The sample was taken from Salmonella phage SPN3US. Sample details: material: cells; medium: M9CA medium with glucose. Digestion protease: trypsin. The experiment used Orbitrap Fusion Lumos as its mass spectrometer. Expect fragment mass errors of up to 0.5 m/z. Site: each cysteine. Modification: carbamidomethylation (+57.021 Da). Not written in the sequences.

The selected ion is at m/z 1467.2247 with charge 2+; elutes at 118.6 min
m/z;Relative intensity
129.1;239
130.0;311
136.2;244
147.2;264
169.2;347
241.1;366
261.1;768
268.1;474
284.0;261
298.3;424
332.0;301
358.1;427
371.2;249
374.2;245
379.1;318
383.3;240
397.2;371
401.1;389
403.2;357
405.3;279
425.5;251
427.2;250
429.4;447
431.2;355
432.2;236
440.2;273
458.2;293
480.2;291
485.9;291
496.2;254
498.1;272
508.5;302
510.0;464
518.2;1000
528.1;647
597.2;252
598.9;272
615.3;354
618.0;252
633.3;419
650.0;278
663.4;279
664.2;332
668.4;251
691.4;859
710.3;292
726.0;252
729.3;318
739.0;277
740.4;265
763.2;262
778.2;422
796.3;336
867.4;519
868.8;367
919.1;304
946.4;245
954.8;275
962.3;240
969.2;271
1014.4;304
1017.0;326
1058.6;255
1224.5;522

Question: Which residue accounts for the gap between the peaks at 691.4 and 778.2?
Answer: That is a gap of 86.8, so it matches serine (S) (residue mass 87.0).

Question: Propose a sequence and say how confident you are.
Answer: YPAVMESIATLEAEGFPIFAYDGSLGGK
Match confidence: confident, 99%
Other possibilities: none in contention

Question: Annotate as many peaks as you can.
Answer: {"y1-H2O": 129.1, "y1": 147.2, "y3 or b2": 261.1, "b3": 332.0, "y4": 374.2, "a4": 403.2, "b4": 431.2, "y6": 518.2, "y7": 633.3, "b6": 691.4, "b7": 778.2, "y8": 796.3, "y9": 867.4, "b9": 962.3, "y10": 1014.4, "y12": 1224.5}

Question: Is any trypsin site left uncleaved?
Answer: None present.

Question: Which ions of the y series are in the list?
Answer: y1, y4, y6, y7, y8, y9, y10 and y12.

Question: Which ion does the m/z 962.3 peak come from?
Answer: Peak at m/z 962.3, assigned b9: the first 9 residues (YPAVMESIA), charge 1+.

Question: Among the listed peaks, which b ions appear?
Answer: b3, b4, b6, b7 and b9.